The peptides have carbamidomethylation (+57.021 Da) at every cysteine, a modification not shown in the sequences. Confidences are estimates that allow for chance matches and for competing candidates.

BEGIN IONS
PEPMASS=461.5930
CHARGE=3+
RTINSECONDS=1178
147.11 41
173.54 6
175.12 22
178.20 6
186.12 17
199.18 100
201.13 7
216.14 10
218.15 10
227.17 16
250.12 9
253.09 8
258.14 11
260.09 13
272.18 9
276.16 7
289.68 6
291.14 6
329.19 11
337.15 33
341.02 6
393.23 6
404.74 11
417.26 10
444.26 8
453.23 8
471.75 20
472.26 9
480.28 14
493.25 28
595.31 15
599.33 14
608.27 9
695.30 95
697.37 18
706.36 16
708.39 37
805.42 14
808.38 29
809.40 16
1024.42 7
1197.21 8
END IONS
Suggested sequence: GKGVVHVDTTLEK [secure, 99%]
PTMs: none
Molecular formula: C60H103N17O20
Theoretical neutral mass: 1381.7565 Da
Cleavages seen: 6 of 12
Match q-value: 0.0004
Order not shown by the fragments: G1-K2, G3-V5, D8-L11
Fragment assignments: y1 at 147.11, b2 at 186.12, y2-H2O at 258.14, y2 at 276.16, b6^2 at 289.68, y8^2 at 471.75, y11^2 at 599.33, y6 at 706.36, y7 at 805.42

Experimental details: Enzyme used for proteolysis: trypsin. Ion dissociation was performed by HCD.